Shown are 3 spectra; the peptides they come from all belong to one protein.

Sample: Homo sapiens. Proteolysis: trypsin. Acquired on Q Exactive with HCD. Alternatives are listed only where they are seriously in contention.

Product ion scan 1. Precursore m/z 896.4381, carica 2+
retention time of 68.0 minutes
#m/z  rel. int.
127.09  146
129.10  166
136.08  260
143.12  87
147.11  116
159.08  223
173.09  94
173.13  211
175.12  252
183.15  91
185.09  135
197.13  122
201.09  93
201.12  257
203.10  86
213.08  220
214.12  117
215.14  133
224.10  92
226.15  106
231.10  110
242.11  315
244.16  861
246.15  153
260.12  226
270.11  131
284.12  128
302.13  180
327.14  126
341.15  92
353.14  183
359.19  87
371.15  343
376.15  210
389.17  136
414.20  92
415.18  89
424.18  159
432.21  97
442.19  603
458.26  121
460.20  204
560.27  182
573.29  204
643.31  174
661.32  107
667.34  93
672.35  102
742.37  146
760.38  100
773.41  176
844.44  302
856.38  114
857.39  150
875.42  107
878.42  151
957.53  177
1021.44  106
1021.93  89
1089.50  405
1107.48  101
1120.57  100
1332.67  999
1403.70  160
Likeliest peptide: TGTEAPDYLATVDVDPK - almost certain, 99%
Fragment annotation: y12 at 1332.67, y2 at 244.16, b5-H2O at 442.19, b4-H2O at 371.15, b3-H2O at 242.11, y8 at 844.44, imm. Y at 136.08, int TV at 201.12, b3 at 260.12, b2 at 159.08, int TV-CO at 173.13, int PDY at 376.15, y5 at 573.29, b5 at 460.20, int PDYLA at 560.27, int TEA at 302.13, y9 at 957.53, y1-H2O at 129.10, y13 at 1403.70, b4 at 389.17, int APD at 284.12, y4 at 458.26, y1 at 147.11, int TE at 231.10, int PDYLAT at 661.32, y2-H2O at 226.15, y6 at 672.35, a5 at 432.21, int AT at 173.09, int EA at 201.09, y3 at 359.19, int TE-CO at 203.10

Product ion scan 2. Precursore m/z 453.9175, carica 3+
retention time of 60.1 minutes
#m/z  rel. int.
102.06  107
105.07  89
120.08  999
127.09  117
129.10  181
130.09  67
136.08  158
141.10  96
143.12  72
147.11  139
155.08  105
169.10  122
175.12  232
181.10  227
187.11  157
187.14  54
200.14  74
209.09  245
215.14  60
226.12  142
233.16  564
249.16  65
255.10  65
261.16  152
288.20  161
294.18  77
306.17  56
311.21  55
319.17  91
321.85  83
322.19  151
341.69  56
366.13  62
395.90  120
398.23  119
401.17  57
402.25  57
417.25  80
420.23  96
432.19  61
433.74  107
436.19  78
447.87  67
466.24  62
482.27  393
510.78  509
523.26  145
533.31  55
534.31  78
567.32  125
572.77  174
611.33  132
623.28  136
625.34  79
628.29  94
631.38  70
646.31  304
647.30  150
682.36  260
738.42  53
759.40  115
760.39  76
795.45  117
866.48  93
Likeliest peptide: EPLGPALAH(cam)ELR - highly likely, 90%
Fragment annotation: y9^2 at 510.78, y8^2 at 482.27, y5 at 682.36, b2-H2O at 209.09, y1 at 175.12, y2 at 288.20, int GPA at 226.12, y4 at 611.33, y10^2 at 567.32, y6^2 at 398.23, y6 at 795.45, y7^2 at 433.74, a1 at 102.06, y7 at 866.48, y3 at 417.25, y4^2 at 306.17, y5^2 at 341.69

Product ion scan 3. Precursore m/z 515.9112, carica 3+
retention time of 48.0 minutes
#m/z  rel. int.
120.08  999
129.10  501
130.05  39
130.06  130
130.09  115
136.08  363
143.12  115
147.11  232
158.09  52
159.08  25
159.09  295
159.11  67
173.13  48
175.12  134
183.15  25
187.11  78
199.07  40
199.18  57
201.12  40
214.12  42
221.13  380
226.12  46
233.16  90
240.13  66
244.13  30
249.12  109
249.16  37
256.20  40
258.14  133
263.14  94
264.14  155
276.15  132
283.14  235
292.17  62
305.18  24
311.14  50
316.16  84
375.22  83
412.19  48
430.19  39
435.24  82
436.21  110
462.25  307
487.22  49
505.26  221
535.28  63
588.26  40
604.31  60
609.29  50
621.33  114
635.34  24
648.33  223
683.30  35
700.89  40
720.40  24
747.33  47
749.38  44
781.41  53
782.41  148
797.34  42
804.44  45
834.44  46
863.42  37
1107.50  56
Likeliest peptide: FYKN(deam)EGGTWSVEK - highly likely, 95%
Fragment annotation: imm. F at 120.08, y1-H2O at 129.10, imm. Y at 136.08, y4 at 462.25, imm. W at 159.09, a2 at 283.14, y1 at 147.11, y5 at 648.33, y2-H2O at 258.14, y2 at 276.15, y1-NH3 at 130.09, y5-NH3^2 at 316.16, y3 at 375.22, int SV at 187.11, int SV-CO at 159.11, int YK at 292.17, y10 at 1107.50, b2 at 311.14, y11-H2O^2 at 609.29, y6 at 749.38, b7 at 797.34, int KN(deam)EG at 430.19, y8 at 863.42, b5 at 683.30, int KN(deam) at 244.13, int GT at 159.08

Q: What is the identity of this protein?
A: Methanethiol oxidase (SELENBP1, Q13228).

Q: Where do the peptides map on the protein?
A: TGTEAPDYLATVDVDPK (36-52), FYKNEGGTWSVEK (277-289), EPLGPALAHELR (449-460).

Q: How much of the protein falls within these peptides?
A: Residue count: 42 covered of 472 total (9%).